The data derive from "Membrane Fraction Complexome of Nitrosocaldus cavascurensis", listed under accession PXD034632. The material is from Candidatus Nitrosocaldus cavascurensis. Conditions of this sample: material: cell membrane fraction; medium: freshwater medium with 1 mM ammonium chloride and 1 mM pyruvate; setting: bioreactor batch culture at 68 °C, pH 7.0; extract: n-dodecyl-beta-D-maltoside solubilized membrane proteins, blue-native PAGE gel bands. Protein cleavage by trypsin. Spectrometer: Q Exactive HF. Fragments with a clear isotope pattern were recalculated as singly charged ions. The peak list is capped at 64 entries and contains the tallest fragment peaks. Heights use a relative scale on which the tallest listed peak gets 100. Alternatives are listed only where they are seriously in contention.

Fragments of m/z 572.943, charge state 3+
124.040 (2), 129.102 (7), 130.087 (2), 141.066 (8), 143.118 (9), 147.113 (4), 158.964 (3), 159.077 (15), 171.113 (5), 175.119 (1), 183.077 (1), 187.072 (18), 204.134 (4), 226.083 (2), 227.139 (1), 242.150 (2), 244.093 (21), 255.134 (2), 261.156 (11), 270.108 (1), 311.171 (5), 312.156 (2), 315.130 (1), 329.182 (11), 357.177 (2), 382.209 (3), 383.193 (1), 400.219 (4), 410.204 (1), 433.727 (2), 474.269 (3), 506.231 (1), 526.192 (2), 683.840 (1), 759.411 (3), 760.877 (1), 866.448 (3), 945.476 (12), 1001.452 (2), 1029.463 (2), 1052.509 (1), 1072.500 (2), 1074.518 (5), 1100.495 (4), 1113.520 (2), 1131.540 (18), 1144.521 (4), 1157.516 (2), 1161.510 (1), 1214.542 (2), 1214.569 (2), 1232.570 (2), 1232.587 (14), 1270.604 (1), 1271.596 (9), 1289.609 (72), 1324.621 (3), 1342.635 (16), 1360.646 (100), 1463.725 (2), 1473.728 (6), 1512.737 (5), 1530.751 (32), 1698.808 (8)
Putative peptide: GEGLAGTGEGEREGGVGGK - near certain, 99%
Modified residues: none | Molecular formula: C68H113N23O29 | Calculated monoisotopic mass: 1715.8075 Da | Intensity explained: 84% | Cleavages seen: 13 of 18 | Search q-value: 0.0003 | Protein: Uncharacterized protein (NCAV_0539, A0A2K5AQ15) | Species: Candidatus Nitrosocaldus | Observed mass: 1715.807 Da | Residues the ladder does not order: G1-E2, G10-E11, R12-E13, G14-V16
Peak labels:
ion	m/z
y1	147.113
y2	204.134
y3	261.156
y6	474.269
y8	759.411
y10	945.476
y11	1074.518
y12	1131.540
y13	1232.587
y14	1289.609
y15	1360.646
y16	1473.728
y17	1530.751
b2	187.072
b3	244.093
b4	357.177
y1-H2O	129.102
y1-NH3	130.087
y5-NH3	400.219
y12-H2O	1113.520
y13-H2O	1214.569
y14-H2O	1271.596
y15-H2O	1342.635
y17-H2O	1512.737
b3-H2O	226.083
b5-H2O	410.204
a2	159.077
a4	329.182
int(GL-CO)	143.118
int(GL)	171.113
int(GLA)	242.150